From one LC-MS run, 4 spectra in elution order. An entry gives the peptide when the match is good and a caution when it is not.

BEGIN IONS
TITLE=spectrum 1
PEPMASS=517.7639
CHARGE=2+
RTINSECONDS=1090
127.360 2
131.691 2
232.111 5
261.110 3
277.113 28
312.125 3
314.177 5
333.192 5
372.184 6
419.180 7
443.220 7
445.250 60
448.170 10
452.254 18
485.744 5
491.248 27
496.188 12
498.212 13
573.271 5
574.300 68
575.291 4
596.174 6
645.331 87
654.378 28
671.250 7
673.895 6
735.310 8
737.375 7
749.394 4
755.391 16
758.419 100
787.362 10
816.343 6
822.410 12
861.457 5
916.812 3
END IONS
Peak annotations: 445.25 = y5, 574.30 = y6 +E, 645.33 = y7 +A, 758.42 = y8 +L, 277.11 = b2 +EF, 314.18 = y3-NH3
Proposed peptide: EFLAEGGGVR
Confidence in the match: 85%
Chemical formula: C45H71N13O15 | Calculated mass: 1033.5193 Da | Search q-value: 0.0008 | Order not fixed by the main ion series: E1-F2, G6-R10

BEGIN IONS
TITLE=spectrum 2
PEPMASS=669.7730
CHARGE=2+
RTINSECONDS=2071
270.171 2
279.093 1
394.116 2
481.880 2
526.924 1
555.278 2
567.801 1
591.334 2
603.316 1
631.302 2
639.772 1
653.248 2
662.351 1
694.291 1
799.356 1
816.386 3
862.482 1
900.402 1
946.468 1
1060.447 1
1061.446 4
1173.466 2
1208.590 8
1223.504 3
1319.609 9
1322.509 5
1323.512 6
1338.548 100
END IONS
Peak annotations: 816.39 = y7, 1060.45 = y9 +DE, 1223.50 = y10 +Y, 279.09 = b2 +DY, 555.28 = y5-NH3, 799.36 = y7-NH3, 1338.55 = precursor
Proposed peptide: DYDEDEDGRPK
Confidence in the match: 60%

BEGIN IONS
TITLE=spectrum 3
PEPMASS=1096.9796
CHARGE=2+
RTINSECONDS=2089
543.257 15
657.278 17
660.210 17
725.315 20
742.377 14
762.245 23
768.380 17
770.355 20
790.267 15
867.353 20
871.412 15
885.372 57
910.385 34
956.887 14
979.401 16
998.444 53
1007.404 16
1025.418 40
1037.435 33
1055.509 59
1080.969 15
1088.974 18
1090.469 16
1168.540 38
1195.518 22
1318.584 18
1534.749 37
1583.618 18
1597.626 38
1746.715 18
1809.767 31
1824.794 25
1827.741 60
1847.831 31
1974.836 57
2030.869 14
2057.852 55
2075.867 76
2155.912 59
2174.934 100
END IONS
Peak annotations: 725.32 = y6, 910.39 = y8 +GQ, 1025.42 = y9 +D, 1195.52 = y11 +GL, 885.37 = b8, 998.44 = b9 +L, 1168.54 = b11 +GL, 1827.74 = b17, 1974.84 = b18 +F, 2075.87 = b19 +T, 1007.40 = y9-H2O, 867.35 = b8-H2O, 1037.44 = b10-H2O, 1809.77 = b17-H2O, 2057.85 = b19-H2O
Proposed peptide: N(+0.98)LPSDNQDLGLDGQEDDFTV
Confidence in the match: 50%
Lower-ranked matches: NLPSDN(+0.98)QDLGLDGQEDDFTV, 35%
The site of the modification is ambiguous.

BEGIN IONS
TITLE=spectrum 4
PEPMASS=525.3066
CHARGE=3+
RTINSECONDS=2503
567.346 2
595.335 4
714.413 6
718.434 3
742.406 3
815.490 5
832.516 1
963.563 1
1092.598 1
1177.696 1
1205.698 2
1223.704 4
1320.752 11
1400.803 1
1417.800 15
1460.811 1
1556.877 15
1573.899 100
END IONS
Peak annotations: 832.52 = y7, 1223.70 = y10 +PFF, 1320.75 = y11 +P, 1417.80 = y12 +P, 595.34 = b5, 742.41 = b6 +F, 1092.60 = b9 +PPR, 1205.70 = b10 +L, 718.43 = y6-NH3, 815.49 = y7-NH3, 1400.80 = y12-NH3, 714.41 = a6, 1177.70 = a10
Proposed peptide: RPPPFFPPRLPPR
Confidence in the match: 99%
Chemical formula: C77H116N22O14 | Calculated mass: 1572.9041 Da | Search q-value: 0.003 | Order not fixed by the main ion series: P4-F5, P7-R9, P11-R13

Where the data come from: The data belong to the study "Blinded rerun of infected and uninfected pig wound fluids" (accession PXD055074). The biological material was derived from Sus scrofa domesticus. Experimental condition: material: wound fluid from dressing; time: 24 hours post infection (day 1); extract: endogenous peptides (30 kDa filtrate). Digestion was done with trypsin. Recorded on timsTOF HT.